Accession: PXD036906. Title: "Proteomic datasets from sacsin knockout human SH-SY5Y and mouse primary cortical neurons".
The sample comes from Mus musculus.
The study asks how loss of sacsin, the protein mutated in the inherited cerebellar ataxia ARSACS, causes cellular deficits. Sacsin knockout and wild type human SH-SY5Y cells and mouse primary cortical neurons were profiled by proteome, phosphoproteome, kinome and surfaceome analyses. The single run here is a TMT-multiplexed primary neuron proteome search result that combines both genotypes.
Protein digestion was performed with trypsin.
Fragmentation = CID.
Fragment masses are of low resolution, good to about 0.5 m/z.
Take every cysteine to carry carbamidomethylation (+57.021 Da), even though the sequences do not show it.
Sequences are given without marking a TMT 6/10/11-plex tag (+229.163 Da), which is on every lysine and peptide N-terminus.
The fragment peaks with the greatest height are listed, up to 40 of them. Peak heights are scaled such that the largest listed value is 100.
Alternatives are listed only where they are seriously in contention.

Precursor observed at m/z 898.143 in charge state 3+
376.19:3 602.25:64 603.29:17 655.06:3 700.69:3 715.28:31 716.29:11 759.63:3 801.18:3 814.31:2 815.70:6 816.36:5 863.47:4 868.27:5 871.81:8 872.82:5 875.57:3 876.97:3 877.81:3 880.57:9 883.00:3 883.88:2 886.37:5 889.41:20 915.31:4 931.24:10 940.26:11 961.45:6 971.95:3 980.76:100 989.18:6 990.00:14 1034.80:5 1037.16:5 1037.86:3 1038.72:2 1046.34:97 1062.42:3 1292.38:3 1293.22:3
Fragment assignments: 376.19 -> y1, 602.25 -> y3, 603.29 -> y3 isotope, 700.69 -> y10++, 715.28 -> y4, 716.29 -> y4 isotope, 814.31 -> y5, 880.57 -> b14-H2O++, 889.41 -> b14++, 915.31 -> y6, 931.24 -> b15-H2O++ or b15-NH3++, 940.26 -> b15++, 980.76 -> b16-H2O++, 1046.34 -> y17++ or b17++, 1292.38 -> b10, 1293.22 -> b10 isotope
Suggested sequence: IEEAMDGSETPQLFTVLPEK (strong)
Modified residues: only the fixed ones
Calculated monoisotopic mass: 2691.4083 Da
Backbone bonds with an ion: 6 of 19
Protein: Splicing factor 3B subunit 2 (Sf3b2, Q3UJB0)
Protein positions: 754-773
Taxon: Mus musculus